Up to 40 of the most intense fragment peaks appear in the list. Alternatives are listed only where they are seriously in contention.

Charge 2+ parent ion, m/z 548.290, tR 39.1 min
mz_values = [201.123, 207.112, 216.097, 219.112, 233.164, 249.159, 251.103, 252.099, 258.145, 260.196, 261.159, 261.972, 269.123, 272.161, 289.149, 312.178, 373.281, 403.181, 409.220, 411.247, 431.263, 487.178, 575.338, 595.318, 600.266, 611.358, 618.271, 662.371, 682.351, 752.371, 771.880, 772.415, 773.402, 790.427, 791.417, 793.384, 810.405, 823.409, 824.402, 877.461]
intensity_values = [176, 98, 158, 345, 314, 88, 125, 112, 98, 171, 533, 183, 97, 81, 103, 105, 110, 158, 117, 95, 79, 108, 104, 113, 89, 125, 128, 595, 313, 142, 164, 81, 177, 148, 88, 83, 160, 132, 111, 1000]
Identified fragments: {"260.196": "y2 +IK", "373.281": "y3 +L", "575.338": "y5 +SD", "662.371": "y6 +S", "790.427": "y7 +Q", "877.461": "y8 +S", "219.112": "b2 +AF", "772.415": "y7-H2O", "773.402": "y7-NH3", "403.181": "internal SSDL"}
Top candidate: AFSQSSDLIK
Est. probability: 99%
PTMs: none
Chemical formula: C48H78N12O17
Calculated mass: 1094.5608 Da
Intensity explained: 40%
From protein: Zinc finger protein 768 (ZNF768, Q9H5H4)
Protein positions: 297-306
Species: Homo sapiens
Stretches of unproven order: A1-F2, S6-D7, I9-K10

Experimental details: Sample from Homo sapiens. The sample: strain: HEK293T; material: cells; genotype: wild type. Peptides were produced with trypsin as the protease. The mass spectrometer used was Q Exactive, with HCD as the fragmentation method.